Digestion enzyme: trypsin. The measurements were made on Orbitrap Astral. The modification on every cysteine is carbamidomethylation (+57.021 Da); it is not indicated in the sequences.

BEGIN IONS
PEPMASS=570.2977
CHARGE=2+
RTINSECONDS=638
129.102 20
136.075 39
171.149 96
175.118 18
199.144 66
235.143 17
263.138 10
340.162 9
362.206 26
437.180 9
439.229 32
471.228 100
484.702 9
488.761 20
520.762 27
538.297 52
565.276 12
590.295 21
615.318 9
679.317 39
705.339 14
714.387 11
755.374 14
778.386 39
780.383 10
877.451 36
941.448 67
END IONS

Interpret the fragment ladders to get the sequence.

The precursor m/z of 570.2977 at charge 2+ translates to a neutral mass of 1138.581 Da.

y series, C-terminal residue first, counted from water plus a proton (19.018):
y1 175.118: +156.100 = R
y3 437.180: +262.062 = a gap (could be D + M(+15.99), or M + M, in either order)
y4 565.276: +128.096 = K
y5 679.317: +114.041 = N
y6 778.386: +99.069 = V
y7 941.448: +163.062 = Y
MH+ exceeds the last y ion by 198.14, corresponding to a gap consistent with V + V

b series from the N-terminal end, starting value H+ (1.007):
b2 199.144: +198.137 = a gap consistent with V + V
b3 362.206: +163.062 = Y

These steps get as far as [gap 198.137]YVNK[gap 262.062]R, leaving the gaps open.

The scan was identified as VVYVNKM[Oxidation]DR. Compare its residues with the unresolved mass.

198.137: VV, 198.137 by calculation
262.062: M[Oxidation]D, 262.062 by calculation
Its calculated mass is 1138.580 Da, and the precursor gives 1138.581.

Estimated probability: 99%
Interpreted peaks:
  136.08 imm. Y
  171.15 a2
  175.12 y1
  199.14 b2
  235.14 internal VY-CO
  263.14 internal VY
  340.16 y5²⁺
  362.21 b3
  437.18 y3
  439.23 y7-CH4SO²⁺
  471.23 y7²⁺
  488.76 y8-CH4SO²⁺
  520.76 y8²⁺
  538.30 parent-CH4SO²⁺
  565.28 y4
  615.32 y5-CH4SO
  679.32 y5
  714.39 y6-CH4SO
  778.39 y6
  877.45 y7-CH4SO
  941.45 y7